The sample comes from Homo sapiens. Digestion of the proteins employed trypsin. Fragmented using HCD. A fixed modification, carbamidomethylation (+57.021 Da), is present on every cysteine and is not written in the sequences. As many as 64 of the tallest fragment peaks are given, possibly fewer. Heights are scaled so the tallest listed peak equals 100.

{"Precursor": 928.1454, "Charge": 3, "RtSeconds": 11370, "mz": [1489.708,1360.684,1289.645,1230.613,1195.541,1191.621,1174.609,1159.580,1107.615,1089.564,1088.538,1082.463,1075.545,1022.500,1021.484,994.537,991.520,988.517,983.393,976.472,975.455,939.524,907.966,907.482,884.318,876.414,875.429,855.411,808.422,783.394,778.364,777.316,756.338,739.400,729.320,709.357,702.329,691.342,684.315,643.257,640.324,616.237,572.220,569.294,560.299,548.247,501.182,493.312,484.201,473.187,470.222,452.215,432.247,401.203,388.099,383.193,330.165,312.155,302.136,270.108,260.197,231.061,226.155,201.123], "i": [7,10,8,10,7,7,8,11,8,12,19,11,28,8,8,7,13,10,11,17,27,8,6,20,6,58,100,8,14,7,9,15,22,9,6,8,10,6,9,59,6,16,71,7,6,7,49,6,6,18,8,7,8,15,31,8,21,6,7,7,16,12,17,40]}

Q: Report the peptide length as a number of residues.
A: Residue count: 27.

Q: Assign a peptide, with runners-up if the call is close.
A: SIEASVDVPAPKVEADVSLPSMQGDLK - 99%

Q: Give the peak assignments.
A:
875.429,y8
201.123,b2
1075.545,y10
330.165,b3
907.482,y17++
260.197,y2
616.237,internal PSMQGD
401.203,b4
991.520,y19++
1089.564,y21-H2O++
702.329,b7
988.517,y9
1360.684,y13
684.315,b7-H2O
778.364,y7
1174.609,y11
470.222,b5-H2O
1289.645,y12
432.247,y4
383.193,b4-H2O
1191.621,y23++
569.294,b6-H2O
783.394,b8-H2O
1489.708,y14
302.136,internal SVD
691.342,y6
560.299,y5
493.312,internal PAPKV
312.155,b3-H2O

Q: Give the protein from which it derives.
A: Protein AHNAK2 (AHNAK2, Q8IVF2), residues 2006 to 2032.

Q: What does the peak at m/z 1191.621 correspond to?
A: The ion y23++ gives the peak at m/z 1191.621; it corresponds to the last 23 residues (SVDVPAPKVEADVSLPSMQGDLK), charge 2+.